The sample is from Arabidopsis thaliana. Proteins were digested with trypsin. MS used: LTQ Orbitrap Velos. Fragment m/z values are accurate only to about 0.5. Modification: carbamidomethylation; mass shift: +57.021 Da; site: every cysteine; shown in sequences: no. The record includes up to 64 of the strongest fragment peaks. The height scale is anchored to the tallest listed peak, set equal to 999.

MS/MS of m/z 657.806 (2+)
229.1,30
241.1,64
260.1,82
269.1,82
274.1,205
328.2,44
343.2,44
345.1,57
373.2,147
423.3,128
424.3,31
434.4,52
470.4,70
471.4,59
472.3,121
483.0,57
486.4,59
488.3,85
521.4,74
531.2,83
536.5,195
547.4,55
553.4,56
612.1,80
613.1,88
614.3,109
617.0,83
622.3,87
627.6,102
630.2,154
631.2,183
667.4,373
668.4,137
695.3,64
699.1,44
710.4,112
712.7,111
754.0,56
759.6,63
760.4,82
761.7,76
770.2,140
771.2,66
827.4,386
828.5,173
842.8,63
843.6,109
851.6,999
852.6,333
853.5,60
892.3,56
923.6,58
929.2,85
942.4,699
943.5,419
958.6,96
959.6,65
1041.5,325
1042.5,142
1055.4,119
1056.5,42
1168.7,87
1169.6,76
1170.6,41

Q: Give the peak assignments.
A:
260.1	y2 +LK
423.3	y3 +Y
667.4	y5 +PF
827.4	y6 +C
942.4	y7 +D
1041.5	y8 +V
521.4	y8(2+)
614.3	y10(2+) +GE
274.1	b3 +SGE
373.2	b4 +V
488.3	b5 +D
892.3	b8 +CPF
1055.4	b9 +Y
1168.7	b10 +L
553.4	y4-NH3
630.2	b6-H2O
345.1	a4
424.3	y3 iso1
668.4	y5 iso1
828.5	y6 iso1
943.5	y7 iso1
1042.5	y8 iso1
1056.5	b9 iso1
1169.6	b10 iso1

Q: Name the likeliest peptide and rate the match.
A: SGEVDCPFYLK
Reliability: 0.99
Runners-up: none close

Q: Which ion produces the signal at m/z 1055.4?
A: m/z 1055.4 is assigned as b9, that is, the first 9 residues (SGEVDCPFY), charge 1+.

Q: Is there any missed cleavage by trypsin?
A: Missed cleavages: none.

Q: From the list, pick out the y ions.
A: y2, y3, y5, y6, y7, y8 and y10.